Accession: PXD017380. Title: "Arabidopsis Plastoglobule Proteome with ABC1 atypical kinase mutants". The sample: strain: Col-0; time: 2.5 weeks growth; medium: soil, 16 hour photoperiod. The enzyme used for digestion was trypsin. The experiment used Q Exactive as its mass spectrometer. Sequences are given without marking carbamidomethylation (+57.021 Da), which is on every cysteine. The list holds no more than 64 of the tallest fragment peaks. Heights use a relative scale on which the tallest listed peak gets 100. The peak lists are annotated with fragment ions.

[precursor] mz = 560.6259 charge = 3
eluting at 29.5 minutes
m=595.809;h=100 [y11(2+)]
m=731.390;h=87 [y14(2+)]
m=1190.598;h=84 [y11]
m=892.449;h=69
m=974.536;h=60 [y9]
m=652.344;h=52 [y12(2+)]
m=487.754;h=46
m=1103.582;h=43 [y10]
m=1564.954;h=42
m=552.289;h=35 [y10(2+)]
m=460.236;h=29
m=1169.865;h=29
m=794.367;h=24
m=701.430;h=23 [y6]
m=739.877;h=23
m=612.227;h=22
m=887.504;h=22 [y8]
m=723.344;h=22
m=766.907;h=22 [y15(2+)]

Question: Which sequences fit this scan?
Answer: FASALSESGEIKVEGR
Match confidence: confident, 99%

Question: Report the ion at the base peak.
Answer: The annotation at m/z 595.809 is y11(2+), which stands for the last 11 residues (SESGEIKVEGR), charge 2+.

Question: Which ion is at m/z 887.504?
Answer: The peak at m/z 887.504 is y8: the last 8 residues (GEIKVEGR), charge 1+.

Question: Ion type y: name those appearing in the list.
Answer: y6, y8, y9, y10, y11, y12, y14 and y15.

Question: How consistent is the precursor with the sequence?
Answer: The m/z should be 560.6248 in theory, so the error is +1.9 ppm.